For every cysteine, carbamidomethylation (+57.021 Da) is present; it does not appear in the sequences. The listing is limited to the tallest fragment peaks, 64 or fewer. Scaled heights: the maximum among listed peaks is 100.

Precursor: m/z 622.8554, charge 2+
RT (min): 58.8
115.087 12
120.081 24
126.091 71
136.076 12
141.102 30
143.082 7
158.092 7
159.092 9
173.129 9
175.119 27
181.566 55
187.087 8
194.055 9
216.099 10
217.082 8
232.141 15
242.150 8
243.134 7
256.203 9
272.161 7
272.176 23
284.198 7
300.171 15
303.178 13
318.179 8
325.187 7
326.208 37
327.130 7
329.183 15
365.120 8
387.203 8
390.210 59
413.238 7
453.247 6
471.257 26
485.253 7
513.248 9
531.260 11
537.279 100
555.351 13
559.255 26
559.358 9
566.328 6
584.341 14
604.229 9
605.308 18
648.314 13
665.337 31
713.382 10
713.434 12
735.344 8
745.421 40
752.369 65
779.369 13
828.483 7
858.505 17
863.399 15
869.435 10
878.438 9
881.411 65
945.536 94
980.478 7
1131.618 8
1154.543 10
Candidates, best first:
- IWSIGEK[+42.0106]TIR | 0.99
Modifications: acetylation on K7
Elemental formula: C57H93N15O16
Error: +3.0 ppm
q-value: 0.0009
Precursor neutral mass: 1243.696 Da
Order taken from the database: G5-E6, K7-I9
Matched peaks:
  945.536 y8+
  126.091 imm(K(ac)-NH3)
  745.421 y6+
  175.119 y1+
  272.176 a2+
  858.505 y7+
  300.171 b2+
  159.092 imm(W)
  559.358 y4+
  1131.618 y9+
  387.203 b3+
  158.092 y1-NH3+

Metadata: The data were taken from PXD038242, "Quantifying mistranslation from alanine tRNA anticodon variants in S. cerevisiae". Derived from Saccharomyces cerevisiae. Sample details: material: cells; medium: medium lacking leucine and uracil. Digestion of the proteins employed trypsin. Data were collected with HCD fragmentation on Orbitrap Eclipse.